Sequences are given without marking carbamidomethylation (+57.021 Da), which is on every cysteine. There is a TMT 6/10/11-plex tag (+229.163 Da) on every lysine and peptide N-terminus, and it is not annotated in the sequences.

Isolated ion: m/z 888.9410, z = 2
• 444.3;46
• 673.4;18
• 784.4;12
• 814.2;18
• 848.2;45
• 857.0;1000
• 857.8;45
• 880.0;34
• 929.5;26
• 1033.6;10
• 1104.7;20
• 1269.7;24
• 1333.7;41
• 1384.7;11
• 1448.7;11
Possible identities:
- VDQM(+15.99)EGGAAGPSASVR: 0.90
Calculated monoisotopic mass: 1775.8675 Da | Error: -0.0 ppm | Intensity explained: 15% | Backbone bonds with an ion: 5 of 15 | Protein match: SUN domain-containing protein 1 (SUN1, O94901) | Residues: 397-412 | Species: Homo sapiens
Labelled peaks:
b2	444.3
y7	673.4
parent-H2O 2+	880.0
y11	929.5
b8	1033.6
b9	1104.7
y14	1333.7
y15	1448.7

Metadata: organism=Homo sapiens. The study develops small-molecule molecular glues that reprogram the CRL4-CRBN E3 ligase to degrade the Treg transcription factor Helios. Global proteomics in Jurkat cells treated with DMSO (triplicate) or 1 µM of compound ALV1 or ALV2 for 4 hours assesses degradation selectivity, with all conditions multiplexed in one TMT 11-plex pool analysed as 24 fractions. Recorded for this sample: run type: fraction series; strain: Jurkat; material: cells; health: T-cell acute lymphoblastic leukemia cell line; time: 4 hours; tmt channels: vehicle (DMSO) x3, ALV1 1 µM, ALV2 1 µM; fraction: 12. Cleavage enzyme: trypsin. Acquisition details: instrument Orbitrap Fusion Lumos, fragmentation CID. Low-resolution MS/MS; allow 0.5 m/z on fragment masses.